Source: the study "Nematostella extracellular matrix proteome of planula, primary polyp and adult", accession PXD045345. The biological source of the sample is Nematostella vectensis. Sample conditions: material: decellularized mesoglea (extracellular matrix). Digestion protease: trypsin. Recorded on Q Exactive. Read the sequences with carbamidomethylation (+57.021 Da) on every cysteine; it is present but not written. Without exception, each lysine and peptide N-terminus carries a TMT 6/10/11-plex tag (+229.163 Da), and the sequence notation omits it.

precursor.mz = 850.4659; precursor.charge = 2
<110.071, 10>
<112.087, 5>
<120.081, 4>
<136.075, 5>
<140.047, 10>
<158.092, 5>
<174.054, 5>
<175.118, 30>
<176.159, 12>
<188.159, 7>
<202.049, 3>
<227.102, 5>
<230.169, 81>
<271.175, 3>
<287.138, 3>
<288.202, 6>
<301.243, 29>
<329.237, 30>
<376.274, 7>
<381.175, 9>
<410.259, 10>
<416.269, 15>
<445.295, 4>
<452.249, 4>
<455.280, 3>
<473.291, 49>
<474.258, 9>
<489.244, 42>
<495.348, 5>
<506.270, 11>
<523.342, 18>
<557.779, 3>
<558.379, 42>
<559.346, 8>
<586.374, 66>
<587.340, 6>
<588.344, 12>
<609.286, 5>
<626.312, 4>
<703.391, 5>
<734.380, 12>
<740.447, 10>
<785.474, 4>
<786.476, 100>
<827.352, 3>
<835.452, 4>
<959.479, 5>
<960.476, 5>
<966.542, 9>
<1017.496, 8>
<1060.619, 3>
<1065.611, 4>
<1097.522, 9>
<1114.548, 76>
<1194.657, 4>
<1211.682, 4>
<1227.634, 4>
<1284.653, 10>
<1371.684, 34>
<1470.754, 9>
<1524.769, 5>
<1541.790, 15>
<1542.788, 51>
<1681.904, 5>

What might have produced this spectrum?
* VSGLPGPEVEW[Dioxidation]LR, good

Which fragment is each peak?
175.12 (y1); 288.20 (y2); 506.27 (y3); 734.38 (y5); 960.48 (y7); 1017.50 (y8); 1114.55 (y9); 557.78 (y9^2); 1227.63 (y10); 1284.65 (y11); 1371.68 (y12); 329.24 (b1); 416.27 (b2); 473.29 (b3); 586.37 (b4); 740.45 (b6); 966.54 (b8); 1065.61 (b9); 1194.66 (b10); 158.09 (y1-NH3); 271.18 (y2-NH3); 489.24 (y3-NH3); 1097.52 (y9-NH3); 455.28 (b3-H2O); 301.24 (a1); 445.30 (a3); 558.38 (a4); 227.10 (internal PE); 381.18 (internal PGPE); 609.29 (internal PGPEVE); 112.09 (imm(R-NH3)); 230.17 (cleaved tag)